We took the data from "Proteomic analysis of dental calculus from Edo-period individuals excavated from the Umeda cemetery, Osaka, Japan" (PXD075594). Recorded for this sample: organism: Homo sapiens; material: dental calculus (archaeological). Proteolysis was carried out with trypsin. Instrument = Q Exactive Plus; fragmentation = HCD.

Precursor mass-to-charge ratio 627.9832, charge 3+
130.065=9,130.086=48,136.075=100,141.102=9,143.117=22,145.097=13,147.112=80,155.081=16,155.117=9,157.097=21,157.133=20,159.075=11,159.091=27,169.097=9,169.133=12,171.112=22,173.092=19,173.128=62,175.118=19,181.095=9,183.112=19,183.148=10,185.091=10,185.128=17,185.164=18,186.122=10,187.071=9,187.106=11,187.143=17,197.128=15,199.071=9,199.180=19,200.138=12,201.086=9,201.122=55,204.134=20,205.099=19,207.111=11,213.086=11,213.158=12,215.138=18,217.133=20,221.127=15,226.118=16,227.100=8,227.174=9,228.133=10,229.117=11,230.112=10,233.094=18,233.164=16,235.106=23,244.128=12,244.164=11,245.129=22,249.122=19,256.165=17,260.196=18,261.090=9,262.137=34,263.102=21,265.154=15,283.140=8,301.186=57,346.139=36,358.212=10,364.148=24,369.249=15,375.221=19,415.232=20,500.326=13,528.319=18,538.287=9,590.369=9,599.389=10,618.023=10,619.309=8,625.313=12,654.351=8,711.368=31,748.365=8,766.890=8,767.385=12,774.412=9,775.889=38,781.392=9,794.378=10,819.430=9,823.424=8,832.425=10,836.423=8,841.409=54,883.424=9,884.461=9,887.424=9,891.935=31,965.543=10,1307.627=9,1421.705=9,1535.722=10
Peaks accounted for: 147.112 -> y1+ +K, 262.137 -> y2+ +D, 375.221 -> y3+ +L, 538.287 -> y4+ +Y, 625.313 -> y5+ +S, 965.543 -> y8+ +RLA, 654.351 -> y11++ +LND, 711.368 -> y12++ +N, 775.889 -> y13++ +Q(+0.98), 841.409 -> y14++ +M, 891.935 -> y15++ +T, 201.122 -> b2+ +VT, 130.086 -> y1-NH3+, 244.128 -> y2-H2O+, 766.890 -> y13-H2O++, 767.385 -> y13-NH3++, 883.424 -> y15-NH3++, 183.112 -> b2-H2O+, 173.128 -> a2+, 136.075 -> imm. Y
Top candidate: VTMQ(+0.98)NLNDRLASYLDK
Estimated probability: 0.90
Close rivals: VTMQN(+0.98)LNDRLASYLDK - 0.10
Too few site-determining ions to place the modification firmly.
Theoretical neutral mass: 1880.9302 Da; Error: -1.3 ppm; Precursor neutral mass: 1880.928 Da